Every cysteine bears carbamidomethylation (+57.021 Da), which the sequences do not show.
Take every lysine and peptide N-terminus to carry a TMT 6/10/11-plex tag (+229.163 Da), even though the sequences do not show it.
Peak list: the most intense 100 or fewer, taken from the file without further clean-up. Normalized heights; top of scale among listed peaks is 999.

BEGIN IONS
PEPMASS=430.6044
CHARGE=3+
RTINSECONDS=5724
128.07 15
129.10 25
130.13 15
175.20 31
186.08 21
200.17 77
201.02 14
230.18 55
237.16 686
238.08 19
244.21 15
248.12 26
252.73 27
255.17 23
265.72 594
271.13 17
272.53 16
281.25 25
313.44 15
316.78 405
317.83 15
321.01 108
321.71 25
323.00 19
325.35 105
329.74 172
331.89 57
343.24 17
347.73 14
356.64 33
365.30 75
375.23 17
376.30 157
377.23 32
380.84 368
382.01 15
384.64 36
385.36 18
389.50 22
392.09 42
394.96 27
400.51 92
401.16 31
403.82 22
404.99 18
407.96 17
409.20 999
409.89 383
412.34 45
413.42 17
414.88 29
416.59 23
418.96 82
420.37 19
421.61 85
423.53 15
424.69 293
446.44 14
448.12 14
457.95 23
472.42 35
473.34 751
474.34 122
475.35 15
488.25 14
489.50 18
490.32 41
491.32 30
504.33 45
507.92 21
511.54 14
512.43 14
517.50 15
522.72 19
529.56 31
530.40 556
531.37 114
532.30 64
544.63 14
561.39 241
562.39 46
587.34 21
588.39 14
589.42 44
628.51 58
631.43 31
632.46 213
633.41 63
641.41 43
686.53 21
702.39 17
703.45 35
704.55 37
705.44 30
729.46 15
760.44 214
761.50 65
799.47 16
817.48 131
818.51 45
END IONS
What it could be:
#1 FIAAQGPK: high
Theoretical neutral mass: 1288.7909 Da
Precursor error: +0.4 ppm
Matched intensity: 71%
Order taken from the database: F1-I2
Matched peaks:
376.30: y(1)
473.34: y(2)
237.16: y(2)++
530.40: y(3)
265.72: y(3)++
329.74: y(4)++
365.30: y(5)++
490.32: b(2)
561.39: b(3)
632.46: b(4)
316.78: b(4)++
760.44: b(5)
380.84: b(5)++
817.48: b(6)
409.20: b(6)++
400.51: b(6)-H2O++ or y(6)++
424.69: p-H2O+++
474.34: y(2) isotope
531.37: y(3) isotope
562.39: b(3) isotope
633.41: b(4) isotope
761.50: b(5) isotope
818.51: b(6) isotope

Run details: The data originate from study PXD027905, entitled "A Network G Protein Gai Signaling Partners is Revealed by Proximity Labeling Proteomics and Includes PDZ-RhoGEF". The sample comes from Homo sapiens. The peptides result from digestion with trypsin. The spectra come from Orbitrap Fusion, and fragmentation was by CID. Fragment tolerance: 0.5 m/z.